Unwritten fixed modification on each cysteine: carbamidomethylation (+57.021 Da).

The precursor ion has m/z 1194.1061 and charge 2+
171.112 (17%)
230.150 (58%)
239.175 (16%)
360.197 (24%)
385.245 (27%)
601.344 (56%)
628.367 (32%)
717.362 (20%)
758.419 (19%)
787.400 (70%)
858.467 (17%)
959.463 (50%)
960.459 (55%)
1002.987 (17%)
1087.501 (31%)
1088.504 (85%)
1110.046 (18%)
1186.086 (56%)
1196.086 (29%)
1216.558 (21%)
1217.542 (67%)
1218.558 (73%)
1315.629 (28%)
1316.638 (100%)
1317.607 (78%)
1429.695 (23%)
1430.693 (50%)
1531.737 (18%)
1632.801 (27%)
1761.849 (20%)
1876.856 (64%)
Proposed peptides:
1. AVITKDETTIVEGAGDADQIQGR (confidence 0.99)
PTMs: none | Chemical formula: C99H167N29O39 | Error: +0.0 ppm | Bond coverage: 11 of 22 | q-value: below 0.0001 | Residues whose order the peaks leave open: A1-V2, I3-T4, K5-D6, E7-T8, T9-I10, G13-A14, G15-D16, A17-D18, Q19-I20, Q21-R23
Peak assignments: y3 360.197; y5 601.344; y7 787.400; y9 959.463; y11 1087.501; y12 1216.558; y13 1315.629; b2 171.112; b4 385.245; b6 628.367; b8 858.467; y9 iso1 960.459

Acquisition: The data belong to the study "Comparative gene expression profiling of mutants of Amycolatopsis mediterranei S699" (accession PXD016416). Species: Amycolatopsis mediterranei S699. Sample conditions: material: cells. The proteins underwent trypsin digestion. Instrument of acquisition: Q Exactive.